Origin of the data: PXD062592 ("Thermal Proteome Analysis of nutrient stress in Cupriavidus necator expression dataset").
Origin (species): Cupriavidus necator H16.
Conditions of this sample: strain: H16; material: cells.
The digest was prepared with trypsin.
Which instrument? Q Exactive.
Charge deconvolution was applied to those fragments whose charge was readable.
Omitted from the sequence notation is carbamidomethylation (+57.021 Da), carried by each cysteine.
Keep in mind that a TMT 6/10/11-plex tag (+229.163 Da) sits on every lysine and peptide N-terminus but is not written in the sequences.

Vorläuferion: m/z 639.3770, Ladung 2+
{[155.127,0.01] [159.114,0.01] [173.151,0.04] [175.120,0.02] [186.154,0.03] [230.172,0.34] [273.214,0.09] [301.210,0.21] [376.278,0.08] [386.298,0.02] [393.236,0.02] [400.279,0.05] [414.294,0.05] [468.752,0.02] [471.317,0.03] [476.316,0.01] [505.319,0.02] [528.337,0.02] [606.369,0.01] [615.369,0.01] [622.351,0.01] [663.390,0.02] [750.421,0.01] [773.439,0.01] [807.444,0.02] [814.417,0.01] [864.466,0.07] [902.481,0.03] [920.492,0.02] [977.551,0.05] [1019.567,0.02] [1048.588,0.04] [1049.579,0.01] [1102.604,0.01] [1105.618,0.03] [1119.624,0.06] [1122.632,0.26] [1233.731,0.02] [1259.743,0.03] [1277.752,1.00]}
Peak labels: 376.278 = y1 +K | 505.319 = y2 +E | 606.369 = y3 +T | 663.390 = y4 +G | 750.421 = y5 +S | 807.444 = y6 +G | 864.466 = y7 +G | 977.551 = y8 +L | 301.210 = b1 +A | 414.294 = b2 +L | 471.317 = b3 +G | 528.337 = b4 +G | 615.369 = b5 +S | 773.439 = b7 +GT | 902.481 = b8 +E | 273.214 = a1 | 386.298 = a2 | 1277.752 = parent | 230.172 = cleaved tag
Matches:
- ALGGSGTEK: confident, 99%
Mods: only the fixed ones | Error: +0.1 ppm | Explained intensity: 74% | Protein: Sulfur oxidation protein (SoxY) (soxY, Q0K5U4) | Species: Cupriavidus necator